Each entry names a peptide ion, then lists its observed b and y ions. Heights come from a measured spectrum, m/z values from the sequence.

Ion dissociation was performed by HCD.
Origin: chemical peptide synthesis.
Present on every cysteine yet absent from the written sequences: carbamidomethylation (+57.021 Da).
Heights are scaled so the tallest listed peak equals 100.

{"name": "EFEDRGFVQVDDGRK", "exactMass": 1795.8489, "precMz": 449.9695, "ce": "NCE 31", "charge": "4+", "msms": [[881.379, 1.1, "b7"], [834.410, 1.4, "y14++"], [817.416, 21.2, "y7"], [689.358, 69.3, "y6"], [604.291, 1.1, "b10++"], [590.289, 97.2, "y5"], [560.791, 13.1, "y10++"], [556.609, 12.7, "y14+++"], [532.280, 9.0, "y9++"], [507.587, 16.0, "y13+++"], [475.262, 75.7, "y4"], [464.572, 15.8, "y12+++"], [458.746, 12.2, "y8++"], [426.230, 2.1, "y11+++"], [409.212, 76.1, "y7++"], [374.196, 10.0, "y10+++"], [367.659, 18.6, "b6++"], [360.235, 37.8, "y3"], [345.182, 17.9, "y6++"], [303.214, 1.0, "y2"], [295.648, 25.8, "y5++"], [277.118, 6.5, "b2"], [238.135, 36.2, "y4++"], [180.621, 9.9, "y3++"], [159.092, 12.0, "y4+++"], [147.113, 100.0, "y1"]]}

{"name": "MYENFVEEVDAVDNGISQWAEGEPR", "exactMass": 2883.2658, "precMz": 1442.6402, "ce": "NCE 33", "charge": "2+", "msms": [[1971.904, 5.9, "y18"], [1842.862, 8.6, "y17"], [1743.793, 41.7, "y16"], [1628.766, 23.7, "y15"], [1557.729, 25.5, "y14"], [1458.661, 58.6, "y13"], [1343.634, 44.2, "y12"], [1229.591, 27.7, "y11"], [1059.485, 53.5, "y9"], [1042.419, 8.1, "b8"], [972.453, 11.9, "y8"], [913.376, 5.3, "b7"], [844.395, 39.0, "y7"], [784.333, 6.0, "b6"], [685.265, 19.2, "b5"], [658.315, 33.5, "y6"], [587.278, 18.9, "y5"], [538.197, 9.4, "b4"], [458.236, 49.1, "y4"], [424.154, 12.1, "b3"], [401.214, 4.8, "y3"], [295.111, 16.7, "b2"], [272.172, 100.0, "y2"], [175.119, 16.9, "y1"]]}

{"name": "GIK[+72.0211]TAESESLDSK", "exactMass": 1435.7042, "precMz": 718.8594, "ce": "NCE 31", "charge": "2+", "msms": [[1266.606, 4.5, "y11"], [1066.490, 69.1, "y10"], [975.463, 2.1, "b9"], [965.442, 74.7, "y9"], [894.405, 19.1, "y8"], [765.362, 24.3, "y7"], [759.388, 4.6, "b7"], [690.349, 4.6, "y12++"], [678.330, 22.9, "y6"], [633.807, 11.2, "y11++"], [549.288, 10.5, "y5"], [543.314, 6.6, "b5"], [488.235, 5.4, "b9++"], [483.225, 19.2, "y9++"], [472.277, 35.6, "b4"], [462.256, 9.6, "y4"], [371.229, 100.0, "b3"], [349.172, 30.1, "y3"], [234.145, 23.5, "y2"], [171.113, 18.2, "b2"], [147.113, 66.7, "y1"]]}

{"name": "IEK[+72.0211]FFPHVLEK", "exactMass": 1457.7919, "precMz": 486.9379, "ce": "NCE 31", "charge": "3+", "msms": [[1070.567, 6.5, "b8"], [1016.556, 36.2, "y8"], [869.488, 35.6, "y7"], [834.440, 1.1, "b6"], [737.387, 1.6, "b5"], [722.420, 100.0, "y6"], [673.361, 9.1, "y10++"], [625.367, 22.7, "y5"], [608.840, 14.8, "y9++"], [592.329, 0.9, "b9++"], [590.318, 4.7, "b4"], [535.787, 3.1, "b8++"], [508.782, 6.3, "y8++"], [488.308, 27.1, "y4"], [443.250, 21.3, "b3"], [435.248, 12.7, "y7++"], [389.239, 25.8, "y3"], [361.713, 31.9, "y6++"], [313.187, 9.5, "y5++"], [276.155, 19.5, "y2"], [243.134, 37.3, "b2"], [222.129, 1.3, "b3++"], [195.123, 1.9, "y3++"], [147.113, 54.8, "y1"]]}

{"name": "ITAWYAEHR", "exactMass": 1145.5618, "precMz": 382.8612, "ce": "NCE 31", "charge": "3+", "msms": [[932.437, 3.2, "y7"], [861.400, 35.2, "y6"], [675.321, 100.0, "y5"], [635.319, 4.8, "b5"], [517.246, 11.3, "y8++"], [512.258, 51.8, "y4"], [466.722, 21.2, "y7++"], [441.220, 15.6, "y3"], [431.204, 35.9, "y6++"], [338.164, 13.2, "y5++"], [312.178, 44.5, "y2"], [256.632, 1.2, "y4++"], [215.139, 19.5, "b2"], [175.119, 45.7, "y1"]]}

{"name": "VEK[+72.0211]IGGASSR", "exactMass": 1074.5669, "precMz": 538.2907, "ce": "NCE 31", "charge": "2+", "msms": [[976.506, 4.7, "y9"], [847.463, 29.9, "y8"], [727.398, 2.5, "b7"], [647.347, 63.8, "y7"], [599.340, 0.3, "b5"], [542.318, 5.7, "b4"], [534.263, 100.0, "y6"], [477.242, 10.9, "y5"], [429.234, 61.6, "b3"], [424.235, 11.2, "y8++"], [349.183, 2.7, "y3"], [229.118, 36.3, "b2"], [175.119, 35.0, "y1"]]}

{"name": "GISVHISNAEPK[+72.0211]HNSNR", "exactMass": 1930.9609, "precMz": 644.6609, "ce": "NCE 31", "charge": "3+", "msms": [[1438.703, 0.5, "y12"], [1325.619, 12.5, "y11"], [1305.680, 6.7, "b12"], [1238.587, 1.8, "y10"], [1124.544, 0.7, "y9"], [1105.564, 0.8, "b11"], [1053.507, 5.8, "y8"], [1008.511, 23.6, "b10"], [924.465, 95.9, "y7"], [881.435, 10.9, "y15++"], [879.468, 15.7, "b9"], [837.919, 3.1, "y14++"], [827.412, 6.8, "y6"], [808.431, 6.7, "b8"], [788.385, 40.2, "y13++"], [721.873, 2.0, "b13++"], [719.855, 18.8, "y12++"], [694.388, 1.2, "b7"], [663.313, 36.0, "y11++"], [653.344, 0.7, "b12++"], [627.296, 82.9, "y5"], [619.797, 4.4, "y10++"], [607.356, 18.0, "b6"], [562.776, 1.5, "y9++"], [494.272, 24.4, "b5"], [490.237, 36.7, "y4"], [462.736, 100.0, "y7++"], [414.210, 11.5, "y6++"], [404.719, 1.5, "b8++"], [376.194, 12.1, "y3"], [357.213, 2.5, "b4"], [314.152, 19.2, "y5++"], [289.162, 5.1, "y2"], [258.145, 33.6, "b3"], [175.119, 58.3, "y1"], [171.113, 27.3, "b2"]]}

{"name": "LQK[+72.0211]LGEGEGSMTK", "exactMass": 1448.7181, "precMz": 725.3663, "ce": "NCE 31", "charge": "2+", "msms": [[1208.583, 53.0, "y11"], [1071.532, 2.3, "b10"], [1008.467, 54.8, "y10"], [895.383, 100.0, "y9"], [838.361, 15.8, "y8"], [709.319, 18.9, "y7"], [668.824, 4.7, "y12++"], [652.297, 16.3, "y6"], [555.350, 1.4, "b4"], [536.269, 16.1, "b10++"], [523.254, 16.5, "y5"], [466.233, 2.7, "y4"], [448.195, 4.0, "y9++"], [442.266, 70.5, "b3"], [379.201, 10.0, "y3"], [248.160, 13.1, "y2"], [242.150, 31.3, "b2"], [147.113, 18.6, "y1"]]}

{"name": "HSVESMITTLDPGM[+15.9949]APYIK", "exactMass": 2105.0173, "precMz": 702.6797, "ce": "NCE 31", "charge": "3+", "msms": [[1221.618, 1.3, "y11"], [1214.572, 3.2, "b11"], [1120.571, 19.8, "y10"], [1099.545, 4.9, "b10"], [1007.487, 11.9, "y9"], [986.461, 6.5, "b9"], [892.460, 100.0, "y8"], [885.413, 24.7, "b8"], [827.415, 6.8, "y15++"], [795.407, 13.5, "y7"], [784.366, 66.6, "b7"], [758.345, 1.7, "b14++"], [738.385, 12.3, "y6"], [671.282, 67.1, "b6"], [607.790, 3.3, "b11++"], [591.350, 19.7, "y5"], [520.313, 39.1, "y4"], [504.247, 11.0, "y9++"], [453.209, 17.2, "b4"], [446.733, 24.5, "y8++"], [443.210, 25.0, "b8++"], [392.687, 8.4, "b7++"], [336.145, 5.7, "b6++"], [324.167, 15.2, "b3"], [260.197, 31.3, "y2"], [227.108, 9.1, "b4++"], [225.098, 11.7, "b2"], [147.113, 88.2, "y1"]]}

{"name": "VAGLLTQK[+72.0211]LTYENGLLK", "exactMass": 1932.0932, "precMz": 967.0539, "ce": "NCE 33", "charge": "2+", "msms": [[1592.889, 12.8, "y13"], [1479.805, 36.5, "y12"], [1378.758, 12.1, "y11"], [1250.699, 33.2, "y10"], [1050.583, 45.2, "y9"], [937.499, 45.7, "y8"], [883.525, 16.3, "b8"], [837.459, 11.0, "b15++"], [836.451, 29.1, "y7"], [683.409, 2.8, "b7"], [673.388, 25.2, "y6"], [555.350, 4.0, "b6"], [544.345, 24.6, "y5"], [454.302, 7.4, "b5"], [442.266, 5.9, "b8++"], [430.302, 13.6, "y4"], [373.281, 4.3, "y3"], [341.218, 31.3, "b4"], [260.197, 24.4, "y2"], [228.134, 100.0, "b3"], [171.113, 25.0, "b2"], [147.113, 13.0, "y1"]]}

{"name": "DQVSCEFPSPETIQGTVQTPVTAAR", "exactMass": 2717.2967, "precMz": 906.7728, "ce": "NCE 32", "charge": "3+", "msms": [[1442.796, 3.2, "y14"], [1276.515, 5.2, "b11"], [1228.664, 3.0, "y12"], [1188.579, 2.2, "y22++"], [1147.472, 7.1, "b10"], [1100.606, 27.0, "y11"], [1050.420, 2.6, "b9"], [1043.584, 20.0, "y10"], [942.537, 19.4, "y9"], [926.992, 3.7, "y18++"], [878.465, 3.6, "y17++"], [866.335, 10.8, "b7"], [843.468, 49.7, "y8"], [834.949, 3.6, "y16++"], [719.266, 3.3, "b6"], [715.410, 23.4, "y7"], [614.362, 42.3, "y6"], [430.193, 43.4, "b4"], [418.241, 16.4, "y4"], [343.161, 48.9, "b3"], [244.093, 100.0, "b2"], [175.119, 69.5, "y1"]]}